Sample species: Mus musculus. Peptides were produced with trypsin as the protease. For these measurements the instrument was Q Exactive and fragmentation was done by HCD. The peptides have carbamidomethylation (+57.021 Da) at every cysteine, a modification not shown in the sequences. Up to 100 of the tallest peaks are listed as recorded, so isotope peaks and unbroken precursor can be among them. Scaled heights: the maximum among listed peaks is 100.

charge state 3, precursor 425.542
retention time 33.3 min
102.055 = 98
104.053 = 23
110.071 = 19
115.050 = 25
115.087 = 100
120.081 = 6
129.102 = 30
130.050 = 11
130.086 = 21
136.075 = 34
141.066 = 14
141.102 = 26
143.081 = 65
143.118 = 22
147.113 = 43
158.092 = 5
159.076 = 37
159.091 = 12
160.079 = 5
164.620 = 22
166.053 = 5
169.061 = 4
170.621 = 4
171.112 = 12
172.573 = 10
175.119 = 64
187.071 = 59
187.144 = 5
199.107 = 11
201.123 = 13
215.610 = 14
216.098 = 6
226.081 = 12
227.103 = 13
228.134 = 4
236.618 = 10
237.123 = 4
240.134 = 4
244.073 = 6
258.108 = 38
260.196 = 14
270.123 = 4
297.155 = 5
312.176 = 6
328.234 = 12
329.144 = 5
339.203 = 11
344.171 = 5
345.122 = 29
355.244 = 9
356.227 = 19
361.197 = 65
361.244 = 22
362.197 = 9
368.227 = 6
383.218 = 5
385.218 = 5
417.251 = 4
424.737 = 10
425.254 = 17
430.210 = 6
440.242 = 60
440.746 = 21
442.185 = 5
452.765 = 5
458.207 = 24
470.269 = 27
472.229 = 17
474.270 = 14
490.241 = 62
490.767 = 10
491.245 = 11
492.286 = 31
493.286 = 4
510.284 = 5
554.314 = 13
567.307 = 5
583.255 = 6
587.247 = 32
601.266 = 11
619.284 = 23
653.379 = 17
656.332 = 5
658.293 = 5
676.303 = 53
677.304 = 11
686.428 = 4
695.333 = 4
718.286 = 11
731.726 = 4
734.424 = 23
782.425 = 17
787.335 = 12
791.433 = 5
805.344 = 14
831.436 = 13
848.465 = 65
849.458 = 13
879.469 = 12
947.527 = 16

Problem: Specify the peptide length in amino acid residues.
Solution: 9 residues in total.

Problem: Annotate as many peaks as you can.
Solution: 175.119 = y1 +R, 361.197 = y2 +W, 490.241 = y3 +E, 619.284 = y4 +E, 676.303 = y5 +G, 805.344 = y6 +E, 356.227 = b2 +K(+114.04)L, 470.269 = b3 +N, 656.332 = b5 +EG, 158.092 = y1-NH3, 344.171 = y2-NH3, 472.229 = y3-H2O, 236.618 = y3-H2O++, 601.266 = y4-H2O, 658.293 = y5-H2O, 787.335 = y6-H2O, 339.203 = b2-NH3, 328.234 = a2, 102.055 = E immonium, 159.091 = W immonium, 237.123 = y3-H2O++ iso1, 362.197 = y2 iso1, 491.245 = y3 iso1, 677.304 = y5 iso1

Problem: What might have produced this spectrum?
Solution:
* K(+114.04)LNEGEEWR [99%]